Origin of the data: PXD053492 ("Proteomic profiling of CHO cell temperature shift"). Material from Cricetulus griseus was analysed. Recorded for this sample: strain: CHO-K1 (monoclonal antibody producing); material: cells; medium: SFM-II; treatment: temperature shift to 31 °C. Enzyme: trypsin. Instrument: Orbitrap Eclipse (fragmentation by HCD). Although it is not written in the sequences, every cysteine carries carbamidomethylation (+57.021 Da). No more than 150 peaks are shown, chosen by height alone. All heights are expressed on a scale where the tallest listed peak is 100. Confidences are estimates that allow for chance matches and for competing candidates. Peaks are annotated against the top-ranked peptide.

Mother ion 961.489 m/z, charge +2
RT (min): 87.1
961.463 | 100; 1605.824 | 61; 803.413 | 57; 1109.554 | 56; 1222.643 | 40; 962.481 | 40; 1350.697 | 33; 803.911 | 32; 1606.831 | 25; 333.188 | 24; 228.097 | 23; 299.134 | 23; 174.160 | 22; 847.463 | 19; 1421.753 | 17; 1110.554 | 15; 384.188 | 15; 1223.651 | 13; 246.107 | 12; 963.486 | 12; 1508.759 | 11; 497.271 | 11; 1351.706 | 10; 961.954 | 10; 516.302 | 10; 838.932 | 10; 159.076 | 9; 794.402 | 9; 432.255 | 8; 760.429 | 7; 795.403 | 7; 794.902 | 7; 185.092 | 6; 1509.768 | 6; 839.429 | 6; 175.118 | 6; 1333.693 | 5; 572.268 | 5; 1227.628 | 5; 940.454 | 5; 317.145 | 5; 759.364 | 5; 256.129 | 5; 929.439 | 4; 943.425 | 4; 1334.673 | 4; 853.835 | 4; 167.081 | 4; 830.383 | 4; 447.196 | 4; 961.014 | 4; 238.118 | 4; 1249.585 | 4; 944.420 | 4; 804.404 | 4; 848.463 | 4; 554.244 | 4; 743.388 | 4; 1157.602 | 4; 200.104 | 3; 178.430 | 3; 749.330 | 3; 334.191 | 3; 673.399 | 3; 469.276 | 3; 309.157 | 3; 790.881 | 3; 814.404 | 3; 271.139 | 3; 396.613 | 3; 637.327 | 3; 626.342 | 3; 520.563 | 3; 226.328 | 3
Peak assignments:
175.12 y1 +R
333.19 y3 +SA
432.26 y4 +V
673.40 y6 +QL
760.43 y7 +S
847.46 y8 +S
1109.55 y10 +FD
1222.64 y11 +L
1350.70 y12 +Q
1421.75 y13 +A
1508.76 y14 +S
1605.82 y15 +P
803.41 y15(2+)
838.93 y16(2+) +A
159.08 b2 +SA
246.11 b3 +S
317.15 b4 +A
572.27 b7 +PSA
794.40 y15-H2O(2+)
228.10 b3-H2O
299.13 b4-H2O
167.08 internal PS-H2O
185.09 internal PS
200.10 internal AQ
238.12 internal SAP-H2O
256.13 internal SAP
384.19 internal PSAQ
497.27 internal PSAQL
334.19 y3 13C
794.90 y15-H2O(2+) 13C
795.40 y15-H2O(2+) 13C2
803.91 y15(2+) 13C
839.43 y16(2+) 13C
848.46 y8 13C
1110.55 y10 13C
1223.65 y11 13C
1351.71 y12 13C
1509.77 y14 13C
1606.83 y15 13C
Peptide matches:
  SASAPSAQLFDSSQLVSAR (prob. 90%)
PTMs: none
Elemental formula: C81H132N24O30
Theoretical neutral mass: 1920.9541 Da
Explained intensity: 67%
Precursor neutral mass: 1920.963 Da